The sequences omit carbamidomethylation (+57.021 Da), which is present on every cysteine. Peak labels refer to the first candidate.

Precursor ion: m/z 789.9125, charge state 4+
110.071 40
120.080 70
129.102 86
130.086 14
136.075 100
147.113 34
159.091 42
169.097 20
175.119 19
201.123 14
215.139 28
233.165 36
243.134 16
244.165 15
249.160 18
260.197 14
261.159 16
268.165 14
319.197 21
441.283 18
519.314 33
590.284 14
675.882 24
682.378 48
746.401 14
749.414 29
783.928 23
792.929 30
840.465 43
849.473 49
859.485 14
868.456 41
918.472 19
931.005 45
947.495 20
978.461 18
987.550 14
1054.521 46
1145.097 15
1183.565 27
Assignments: 147.113: y1+ +K, 319.197: y3+ +TA, 519.314: y5+ +SL, 682.378: y6+ +Y, 868.456: y7+ +W, 1054.521: y9+ +GE, 1183.565: y10+ +E, 441.283: b5+, 675.882: b13++, 749.414: b14++ +F, 792.929: b15++ +S, 849.473: b16++ +L, 931.005: b17++ +Y, 987.550: b18++ +L, 1145.097: b21++ +EGE, 129.102: y1-H2O+, 130.086: y1-NH3+, 201.123: y2-NH3+, 169.097: b2-NH3+, 120.080: b3-H2O++, 783.928: b15-H2O++, 840.465: b16-H2O++, 215.139: internal-LT, 243.134: internal-LE, 110.071: immonium H, 136.075: immonium Y, 159.091: immonium W
What it could be:
* KGAAIYKPAALHEFSLYLEGEWYSLTAK: probable
PTMs: none
Error: -3.9 ppm
Matched intensity: 81%
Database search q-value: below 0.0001
Residues whose order the peaks leave open: K1-I5, Y6-E13, G20-E21, S24-L25, T26-A27

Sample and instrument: Species of origin: Prevotella intermedia ATCC 25611 = DSM 20706. Experimental condition: strain: ATCC 25611; medium: brain-heart infusion and tryptic soy broth with hemin, vitamin K and cysteine; time: 24 h growth. Protease for the digest: trypsin. Which instrument? Orbitrap Fusion Lumos.